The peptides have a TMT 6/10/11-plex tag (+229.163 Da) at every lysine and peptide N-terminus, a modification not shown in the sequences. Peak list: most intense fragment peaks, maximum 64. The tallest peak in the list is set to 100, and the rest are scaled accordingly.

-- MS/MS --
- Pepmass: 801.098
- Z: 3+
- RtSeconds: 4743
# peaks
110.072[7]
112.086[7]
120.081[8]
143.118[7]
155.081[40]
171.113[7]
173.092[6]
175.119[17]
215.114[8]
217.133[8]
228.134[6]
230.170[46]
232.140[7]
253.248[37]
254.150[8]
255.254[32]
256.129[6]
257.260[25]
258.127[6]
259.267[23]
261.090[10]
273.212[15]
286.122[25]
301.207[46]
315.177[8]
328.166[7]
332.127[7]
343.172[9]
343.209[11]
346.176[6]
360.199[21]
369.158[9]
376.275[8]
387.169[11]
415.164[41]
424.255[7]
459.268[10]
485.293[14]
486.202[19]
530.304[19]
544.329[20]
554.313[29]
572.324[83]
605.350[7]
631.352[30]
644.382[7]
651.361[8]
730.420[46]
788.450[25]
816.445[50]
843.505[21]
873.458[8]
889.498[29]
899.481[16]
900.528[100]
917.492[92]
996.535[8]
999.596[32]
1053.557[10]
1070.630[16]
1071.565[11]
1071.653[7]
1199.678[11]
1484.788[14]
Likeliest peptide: APSSPFTPGMEAVGIVTAVGAGR [99%]
Modified residues: only the fixed ones
Calculated monoisotopic mass: 2400.2674 Da
Backbone bonds with an ion: 18 of 22
From protein: Probable quinone oxidoreductase (KIW84_076259, A0A9D4VXP2)
Location: 104-126
Observed mass: 2400.272 Da
Stretches of unproven order: P2-S3, P5-F6, P8-G9, G20-A21
Ion assignments: imm(R-17) = 112.09, imm(F) = 120.08, AV-28 internal = 143.12, PG internal = 155.08, AV internal = 171.11, TA internal = 173.09, y1 = 175.12, y2-17 = 215.11, AVG internal = 228.13, cleaved tag = 230.17, y2 = 232.14, TPG internal = 256.13, ME internal = 261.09, a1 = 273.21, PGM internal = 286.12, b1 = 301.21, PFT-18 internal = 328.17, MEA internal = 332.13, y4-17 = 343.17, PFT internal = 346.18, y4 = 360.20, TPGM internal = 387.17, PGME internal = 415.16, y5 = 459.27, b3 = 485.29, PGMEA internal = 486.20, y6 = 530.30, a4 = 544.33, b4-18 = 554.31, b4 = 572.32, y7 = 631.35, b5-18 = 651.36, y8 = 730.42, a6 = 788.45, b6 = 816.45, y9 = 843.51, a7 = 889.50, b7-18 = 899.48, y10 = 900.53, b7 = 917.49, b8-18 = 996.54, y11 = 999.60, b9-18 = 1053.56, y12 = 1070.63, b9 = 1071.57, y13 = 1199.68, y16 = 1484.79

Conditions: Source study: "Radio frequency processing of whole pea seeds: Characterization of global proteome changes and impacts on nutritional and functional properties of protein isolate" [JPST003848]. Organism: Lathyrus oleraceus subsp. oleraceus. Sample conditions: material: seed protein isolate. Proteolysis was carried out with trypsin. Source instrument: Q Exactive.